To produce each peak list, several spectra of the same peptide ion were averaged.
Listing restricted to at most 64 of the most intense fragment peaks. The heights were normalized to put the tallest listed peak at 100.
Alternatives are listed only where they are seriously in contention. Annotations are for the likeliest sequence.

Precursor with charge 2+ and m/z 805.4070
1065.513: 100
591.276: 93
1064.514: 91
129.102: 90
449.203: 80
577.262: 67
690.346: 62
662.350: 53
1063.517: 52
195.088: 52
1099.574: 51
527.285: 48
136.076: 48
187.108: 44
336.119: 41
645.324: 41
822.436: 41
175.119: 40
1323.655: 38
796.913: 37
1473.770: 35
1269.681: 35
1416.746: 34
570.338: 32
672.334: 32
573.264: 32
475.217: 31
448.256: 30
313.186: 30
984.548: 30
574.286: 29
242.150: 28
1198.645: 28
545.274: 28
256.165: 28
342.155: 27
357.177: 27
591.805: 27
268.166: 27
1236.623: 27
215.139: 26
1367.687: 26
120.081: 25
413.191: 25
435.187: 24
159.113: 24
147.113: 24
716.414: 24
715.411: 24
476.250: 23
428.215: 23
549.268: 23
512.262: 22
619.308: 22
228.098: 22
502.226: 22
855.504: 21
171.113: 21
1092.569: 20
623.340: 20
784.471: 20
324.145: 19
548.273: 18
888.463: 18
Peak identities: 147.113 is y1 +K, 623.340 is y5, 822.436 is y7 +AQ, 619.308 is y12(2+), 187.108 is b2 +VS, 574.286 is b7, 129.102 is y1-H2O, 268.166 is b3-H2O, 159.113 is a2, 136.076 is imm Y
Best match: VSVSGSGN(deam)VAQYAIEK
Certainty: high
Elemental formula: C69H112N18O26
Explained intensity: 16%
From protein: NADP-specific glutamate dehydrogenase (gdhA, P00370)
Order taken from the database: V1-S2, V3-S4, G5-G7, N8-V9, A10-Q11, Y12-E15

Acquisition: Sample organism: Escherichia coli. Fragment ions were generated by HCD.